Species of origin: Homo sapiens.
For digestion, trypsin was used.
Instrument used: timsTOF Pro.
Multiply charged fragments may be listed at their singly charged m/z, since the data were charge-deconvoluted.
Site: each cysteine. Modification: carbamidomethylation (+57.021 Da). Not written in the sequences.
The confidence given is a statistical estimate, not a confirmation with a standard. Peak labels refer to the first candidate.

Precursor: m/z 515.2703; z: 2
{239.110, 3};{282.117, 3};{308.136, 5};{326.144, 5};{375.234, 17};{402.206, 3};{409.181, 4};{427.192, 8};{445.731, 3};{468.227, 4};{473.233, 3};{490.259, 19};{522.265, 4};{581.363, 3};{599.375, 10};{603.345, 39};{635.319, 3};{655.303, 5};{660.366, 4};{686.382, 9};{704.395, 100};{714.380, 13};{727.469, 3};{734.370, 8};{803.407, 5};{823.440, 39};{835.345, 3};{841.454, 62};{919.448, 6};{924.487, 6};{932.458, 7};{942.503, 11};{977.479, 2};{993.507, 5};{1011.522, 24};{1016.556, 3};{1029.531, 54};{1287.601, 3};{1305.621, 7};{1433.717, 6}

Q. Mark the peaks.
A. {"y3 +LSR": 375.234, "y4 +D": 490.259, "y5 +L": 603.345, "y6 +T": 704.395, "y7 +H": 841.454, "y8 +T": 942.503, "b3 +STH": 326.144, "b4 +T": 427.192, "b6 +LD": 655.303, "y4-NH3": 473.233, "y6-H2O": 686.382, "y7-H2O": 823.440, "y8-H2O": 924.487, "b3-H2O": 308.136, "b4-H2O": 409.181, "b5-H2O": 522.265, "precursor": 1029.531}

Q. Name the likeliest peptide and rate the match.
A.
- STHTLDLSR (high)

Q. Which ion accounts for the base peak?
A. m/z 704.395 is identified as y6, representing the last 6 residues (TLDLSR), charge 1+.

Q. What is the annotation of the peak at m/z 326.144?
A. You are looking at b3 at m/z 326.144, which corresponds to the first 3 residues (STH), charge 1+.

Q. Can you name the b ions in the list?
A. b3, b4 and b6.